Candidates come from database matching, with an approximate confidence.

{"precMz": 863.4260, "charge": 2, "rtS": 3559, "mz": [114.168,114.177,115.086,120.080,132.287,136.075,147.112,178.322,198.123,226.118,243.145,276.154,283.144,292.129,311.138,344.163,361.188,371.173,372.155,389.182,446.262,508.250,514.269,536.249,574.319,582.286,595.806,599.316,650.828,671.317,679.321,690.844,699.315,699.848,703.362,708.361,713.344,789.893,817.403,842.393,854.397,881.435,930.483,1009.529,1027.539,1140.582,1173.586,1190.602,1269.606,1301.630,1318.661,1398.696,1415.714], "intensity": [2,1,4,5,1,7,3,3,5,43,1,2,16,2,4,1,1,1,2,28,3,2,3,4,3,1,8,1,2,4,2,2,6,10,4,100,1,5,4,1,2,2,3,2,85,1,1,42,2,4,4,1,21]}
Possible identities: {"FYPQYPLNEQGLEK": "near certain, 99%"}
Modified residues: none | Precursor error: -2.0 ppm | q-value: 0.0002
Matched peaks: 708.361 y12 2+, 1027.539 y9, 226.118 int(PQ), 1190.602 y10, 389.182 int(YPQ), 1415.714 y12, 283.144 a2, 699.848 y12-NH3 2+, 595.806 y10 2+, 136.075 imm(Y), 699.315 b5, 198.123 int(PQ-CO), 120.080 imm(F), 789.893 y13 2+, 311.138 b2, 1318.661 y11, 703.362 y6, 536.249 b4, 817.403 y7, 671.317 a5, 1301.630 y11-NH3, 574.319 y5, 514.269 y9 2+, 446.262 y4, 930.483 y8, 147.112 y1, 1009.529 y9-H2O, 276.154 y2, 650.828 y11-H2O 2+, 292.129 int(QY), 1173.586 y10-NH3, 599.316 int(PQYPL), 582.286 int(PLNEQ), 1398.696 y12-NH3

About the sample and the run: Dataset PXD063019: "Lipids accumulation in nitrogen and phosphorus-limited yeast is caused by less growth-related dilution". Organisms in this study: Yarrowia lipolytica and Rhodotorula toruloides. Recorded for this sample: strain: IFO0880; material: cells; method: label-free data-dependent acquisition, Orbitrap Fusion Lumos. Digestion was done with trypsin. Fragmentation was done with HCD.